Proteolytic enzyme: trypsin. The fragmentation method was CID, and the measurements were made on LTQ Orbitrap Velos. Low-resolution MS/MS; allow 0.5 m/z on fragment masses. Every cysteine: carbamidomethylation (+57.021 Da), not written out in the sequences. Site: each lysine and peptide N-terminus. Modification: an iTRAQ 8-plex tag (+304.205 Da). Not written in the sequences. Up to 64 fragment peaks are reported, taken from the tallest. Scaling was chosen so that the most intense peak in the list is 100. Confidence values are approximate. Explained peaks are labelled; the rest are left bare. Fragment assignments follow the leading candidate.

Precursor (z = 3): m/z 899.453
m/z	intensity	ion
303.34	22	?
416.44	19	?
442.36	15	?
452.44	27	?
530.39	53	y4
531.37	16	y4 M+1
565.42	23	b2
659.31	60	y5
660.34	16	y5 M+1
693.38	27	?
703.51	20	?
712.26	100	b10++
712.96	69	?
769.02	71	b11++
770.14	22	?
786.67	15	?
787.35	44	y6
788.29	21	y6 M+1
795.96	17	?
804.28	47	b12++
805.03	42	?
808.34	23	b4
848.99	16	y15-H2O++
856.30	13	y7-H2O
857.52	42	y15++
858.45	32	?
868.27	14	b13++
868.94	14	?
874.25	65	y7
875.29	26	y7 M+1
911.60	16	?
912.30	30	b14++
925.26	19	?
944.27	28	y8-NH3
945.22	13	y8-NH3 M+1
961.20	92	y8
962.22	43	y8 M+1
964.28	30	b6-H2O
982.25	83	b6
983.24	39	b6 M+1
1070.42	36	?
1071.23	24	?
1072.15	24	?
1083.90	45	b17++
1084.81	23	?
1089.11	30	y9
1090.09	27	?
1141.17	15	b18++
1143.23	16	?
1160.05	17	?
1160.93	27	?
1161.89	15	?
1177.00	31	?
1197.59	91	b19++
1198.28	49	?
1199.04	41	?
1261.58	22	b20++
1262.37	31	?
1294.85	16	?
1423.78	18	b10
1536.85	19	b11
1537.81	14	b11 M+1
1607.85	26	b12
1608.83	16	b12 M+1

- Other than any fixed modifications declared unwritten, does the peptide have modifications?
  None to report.

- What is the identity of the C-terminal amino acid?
  R (arginine).

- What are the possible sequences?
  FLQDSSPSQELAQSSQENLQR
Match probability: 99%

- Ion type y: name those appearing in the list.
  y4, y5, y6, y7, y8, y9 and y15.

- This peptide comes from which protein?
  Myosin XVB (Myo15b, D3ZUF0, Rattus norvegicus), residues 2728 to 2748 (not unique: other genes encoding it, 1).